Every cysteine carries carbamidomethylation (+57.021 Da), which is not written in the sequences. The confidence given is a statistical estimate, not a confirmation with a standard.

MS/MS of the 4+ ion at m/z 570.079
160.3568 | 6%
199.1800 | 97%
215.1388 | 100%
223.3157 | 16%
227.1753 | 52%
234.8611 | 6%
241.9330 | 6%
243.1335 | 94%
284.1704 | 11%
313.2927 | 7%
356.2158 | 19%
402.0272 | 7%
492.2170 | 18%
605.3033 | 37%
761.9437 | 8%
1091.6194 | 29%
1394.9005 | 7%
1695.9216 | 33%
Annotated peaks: 284.1704: y2 | 1091.6194: y9 | 1695.9216: y14 | 243.1335: b2 | 356.2158: b3 | 215.1388: a2 | 199.1800: int II-CO | 227.1753: int II | 492.2170: int PQEH | 605.3033: int PQEHL
Suggested sequence: LEIIIPQEHLPQLNELLHK
Probability: 0.90
Mods: none; Chemical formula: C105H173N27O29; Monoisotopic mass: 2276.2893 Da; Intensity explained: 89%; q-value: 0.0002; From protein: Nitrogen regulatory protein P-II (NVIE_003920, A0A060HGW1); Organism: Nitrososphaera viennensis; Neutral mass: 2276.287 Da; Order taken from the database: L1-E2, P6-L10, P11-L17, H18-K19

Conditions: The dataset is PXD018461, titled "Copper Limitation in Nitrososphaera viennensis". Origin (species): Nitrososphaera viennensis EN76. enzyme=trypsin. Data acquired on Q Exactive Plus. Multiply charged fragments may be listed at their singly charged m/z, since the data were charge-deconvoluted.